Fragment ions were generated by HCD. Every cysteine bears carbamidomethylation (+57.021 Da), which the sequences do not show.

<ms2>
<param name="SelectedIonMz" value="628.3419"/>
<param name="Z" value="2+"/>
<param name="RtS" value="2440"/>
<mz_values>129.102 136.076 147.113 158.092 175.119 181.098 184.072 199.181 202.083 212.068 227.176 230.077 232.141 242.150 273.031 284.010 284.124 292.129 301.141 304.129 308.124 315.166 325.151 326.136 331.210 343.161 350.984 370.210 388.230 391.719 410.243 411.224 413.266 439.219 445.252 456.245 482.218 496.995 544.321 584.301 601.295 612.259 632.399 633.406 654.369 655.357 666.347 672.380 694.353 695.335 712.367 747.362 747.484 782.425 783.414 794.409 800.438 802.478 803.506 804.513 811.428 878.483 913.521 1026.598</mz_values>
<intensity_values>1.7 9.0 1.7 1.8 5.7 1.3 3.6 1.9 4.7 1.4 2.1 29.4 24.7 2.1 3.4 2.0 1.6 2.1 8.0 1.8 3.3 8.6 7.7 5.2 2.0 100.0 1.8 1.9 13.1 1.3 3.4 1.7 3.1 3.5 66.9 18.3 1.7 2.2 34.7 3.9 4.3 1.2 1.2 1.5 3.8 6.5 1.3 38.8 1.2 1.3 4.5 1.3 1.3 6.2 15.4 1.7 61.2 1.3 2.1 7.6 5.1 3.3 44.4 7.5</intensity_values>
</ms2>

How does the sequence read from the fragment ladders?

For the precursor at m/z 628.3419 in charge state 2+, the neutral mass is 1254.669 Da.

y ions: C-terminus first, starting mass water plus a proton (19.018):
y1 175.119: +156.101 = R
y2 232.141: +57.022 = G
y3 331.210: +99.069 = V
y4 388.230: +57.020 = G
y5 445.252: +57.022 = G
y6 544.321: +99.069 = V
y7 672.380: +128.059 = Q
y8 800.438: +128.058 = Q
y9 913.521: +113.083 = L/I
y10 1026.598: +113.077 = L/I
MH+ exceeds the last y ion by 229.08, corresponding to a gap that could be D + N

The b ladder begins at 1.007 (a proton) and is read from the N-terminus:
b2 230.077: +229.070 = a gap that could be D + N
b3 343.161: +113.084 = L/I
b4 456.245: +113.084 = L/I
b5 584.301: +128.056 = Q
b6 712.367: +128.066 = Q
b7 811.428: +99.061 = V

Together the steps give [229.070]LLQQVGGVGR, with each open stretch written as its mass. L stands for leucine or isoleucine, which have the same mass.

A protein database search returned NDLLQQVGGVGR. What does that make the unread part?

229.070: ND, 229.070 by calculation
Its calculated mass is 1254.668 Da, and the precursor gives 1254.669.

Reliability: 0.99
What each peak is:
b(3): 343.161
y(5): 445.252
y(8): 800.438
y(9): 913.521
y(7): 672.380
y(6): 544.321
b(2): 230.077
y(2): 232.141
b(4): 456.245
y(8)-NH3: 783.414
y(4): 388.230
a(3): 315.166
b(3)-H2O: 325.151
y(10): 1026.598
y(7)-NH3: 655.357
y(1): 175.119
b(3)-NH3: 326.136
b(7): 811.428
a(2): 202.083
b(6): 712.367
b(5): 584.301
b(4)-NH3: 439.219
internal LL: 227.176
internal LQ: 242.150
y(3): 331.210
internal LQQ: 370.210
internal LL-CO: 199.181
y(1)-NH3: 158.092
b(7)-NH3: 794.409
b(2)-H2O: 212.068
b(6)-NH3: 695.335
b(6)-H2O: 694.353